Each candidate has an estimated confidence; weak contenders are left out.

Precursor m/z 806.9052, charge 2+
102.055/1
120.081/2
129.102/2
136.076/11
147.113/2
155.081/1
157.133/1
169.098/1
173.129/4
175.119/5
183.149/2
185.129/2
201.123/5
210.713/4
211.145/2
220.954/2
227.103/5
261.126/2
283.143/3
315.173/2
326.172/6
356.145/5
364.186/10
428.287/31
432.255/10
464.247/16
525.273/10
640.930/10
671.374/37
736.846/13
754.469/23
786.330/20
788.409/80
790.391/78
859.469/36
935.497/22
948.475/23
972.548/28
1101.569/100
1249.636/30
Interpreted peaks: 102.055 = imm(E); 120.081 = imm(F); 129.102 = y(1)-H2O; 136.076 = imm(Y); 147.113 = y(1); 173.129 = a(2); 201.123 = b(2); 364.186 = b(3); 671.374 = y(6); 948.475 = y(8); 1249.636 = y(11)
Top hit: SLYFGPYNPEALNK (highly likely, 90%)
Mods: none
Molecular formula: C76H109N17O22
Precursor mass error: +1.6 ppm
Backbone bonds with an ion: 5 of 13
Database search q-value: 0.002
Protein: Putative ABC transporter (CrMRP2, Q50JT7)
Position in protein: 621-634
Precursor neutral mass: 1611.796 Da

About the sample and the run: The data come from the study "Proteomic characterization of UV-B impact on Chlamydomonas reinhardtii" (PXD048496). Organism(s): Chlamydomonas reinhardtii. Conditions of this sample: material: cells, membrane-enriched pellet; treatment: UV-B; time: 16 h; medium: High Salt Medium. The proteins underwent trypsin digestion. MS/MS acquired on Q Exactive HF.